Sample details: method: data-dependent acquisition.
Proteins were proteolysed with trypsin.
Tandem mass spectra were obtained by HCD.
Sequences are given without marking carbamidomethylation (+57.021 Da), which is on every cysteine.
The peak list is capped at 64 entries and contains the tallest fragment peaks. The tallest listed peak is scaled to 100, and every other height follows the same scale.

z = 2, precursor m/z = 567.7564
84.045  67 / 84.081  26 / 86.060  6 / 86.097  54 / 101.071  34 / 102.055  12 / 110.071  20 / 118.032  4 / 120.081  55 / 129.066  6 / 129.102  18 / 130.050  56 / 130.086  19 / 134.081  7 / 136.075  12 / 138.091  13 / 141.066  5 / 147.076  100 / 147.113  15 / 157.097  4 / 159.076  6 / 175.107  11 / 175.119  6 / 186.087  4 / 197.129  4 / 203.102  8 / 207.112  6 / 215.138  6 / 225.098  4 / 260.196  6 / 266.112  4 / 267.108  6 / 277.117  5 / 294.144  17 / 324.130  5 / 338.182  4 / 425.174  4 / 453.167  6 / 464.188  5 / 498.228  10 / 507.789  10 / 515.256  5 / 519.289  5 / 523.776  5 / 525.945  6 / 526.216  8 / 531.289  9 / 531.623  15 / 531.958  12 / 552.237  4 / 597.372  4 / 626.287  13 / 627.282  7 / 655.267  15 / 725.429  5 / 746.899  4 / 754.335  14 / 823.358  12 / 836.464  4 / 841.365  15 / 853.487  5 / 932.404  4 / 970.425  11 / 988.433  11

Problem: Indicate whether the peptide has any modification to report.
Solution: None.

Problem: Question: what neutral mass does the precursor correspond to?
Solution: The expression (m/z − 1.00728) × 2 evaluates to 1133.498 Da.

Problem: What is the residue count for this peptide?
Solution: A total of 10 residues.

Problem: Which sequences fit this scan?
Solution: {"TTGEHEVSFQ": "secure"}

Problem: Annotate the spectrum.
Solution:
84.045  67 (E-H2O immonium) / 84.081  26 (unassigned) / 86.060  6 (unassigned) / 86.097  54 (unassigned) / 101.071  34 (Q immonium) / 102.055  12 (E immonium) / 110.071  20 (H immonium) / 118.032  4 (unassigned) / 120.081  55 (F immonium) / 129.066  6 (y(1)-H2O) / 129.102  18 (unassigned) / 130.050  56 (y(1)-NH3) / 130.086  19 (unassigned) / 134.081  7 (unassigned) / 136.075  12 (unassigned) / 138.091  13 (unassigned) / 141.066  5 (internal TG-H2O) / 147.076  100 (y(1)) / 147.113  15 (unassigned) / 157.097  4 (unassigned) / 159.076  6 (internal TG) / 175.107  11 (a(2)) / 175.119  6 (unassigned) / 186.087  4 (unassigned) / 197.129  4 (unassigned) / 203.102  8 (b(2)) / 207.112  6 (unassigned) / 215.138  6 (unassigned) / 225.098  4 (unassigned) / 260.196  6 (unassigned) / 266.112  4 (unassigned) / 267.108  6 (internal EH) / 277.117  5 (y(2)-NH3) / 294.144  17 (y(2)) / 324.130  5 (internal GEH) / 338.182  4 (unassigned) / 425.174  4 (internal TGEH) / 453.167  6 (unassigned) / 464.188  5 (unassigned) / 498.228  10 (unassigned) / 507.789  10 (unassigned) / 515.256  5 (unassigned) / 519.289  5 (unassigned) / 523.776  5 (unassigned) / 525.945  6 (unassigned) / 526.216  8 (unassigned) / 531.289  9 (unassigned) / 531.623  15 (unassigned) / 531.958  12 (unassigned) / 552.237  4 (unassigned) / 597.372  4 (unassigned) / 626.287  13 (unassigned) / 627.282  7 (unassigned) / 655.267  15 (b(6)) / 725.429  5 (unassigned) / 746.899  4 (unassigned) / 754.335  14 (b(7)) / 823.358  12 (b(8)-H2O) / 836.464  4 (unassigned) / 841.365  15 (b(8)) / 853.487  5 (unassigned) / 932.404  4 (y(8)) / 970.425  11 (b(9)-H2O) / 988.433  11 (b(9))

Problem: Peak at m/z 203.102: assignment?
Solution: That peak, m/z 203.102, is b(2): the first 2 residues (TT), charge 1+.